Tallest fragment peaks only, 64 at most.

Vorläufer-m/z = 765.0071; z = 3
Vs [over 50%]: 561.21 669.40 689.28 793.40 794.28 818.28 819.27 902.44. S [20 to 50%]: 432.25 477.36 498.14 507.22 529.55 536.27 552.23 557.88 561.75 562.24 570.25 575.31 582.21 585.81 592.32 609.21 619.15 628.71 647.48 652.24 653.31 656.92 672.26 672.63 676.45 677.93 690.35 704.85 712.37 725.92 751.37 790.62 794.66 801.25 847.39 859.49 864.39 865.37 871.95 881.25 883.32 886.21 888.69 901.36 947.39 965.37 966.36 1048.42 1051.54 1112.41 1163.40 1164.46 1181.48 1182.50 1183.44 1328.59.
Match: IGEVHEGAATTDFM(+15.99)EQEQER
How sure: almost certain, 99%
Modified residues: oxidation on M14 | Formula: C94H145N27O38S | Theoretical neutral mass: 2291.9965 Da | Matched intensity: 27% | Bonds covered: 9 of 19 | Observed mass: 2291.999 Da | Stretches of unproven order: I1-H5, E6-A8, T10-D12, Q18-R20
Annotated peaks: 432.25 y3, 536.27 b5, 561.21 y4, 689.28 y5, 793.40 b8, 801.25 y6-NH3, 818.28 y6, 864.39 b9, 947.39 y7-H2O or b10-H2O, 965.37 y7, 1112.41 y8, 1181.48 b12, 1182.50 b12 iso1, 1328.59 b13 or y10

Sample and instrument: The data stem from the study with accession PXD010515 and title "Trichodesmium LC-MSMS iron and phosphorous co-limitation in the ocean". Organism: Trichodesmium erythraeum IMS101. Conditions of this sample: strain: IMS101. Enzyme used for proteolysis: trypsin. Acquisition was done on Orbitrap Fusion. Fragment masses are of low resolution, good to about 0.5 m/z.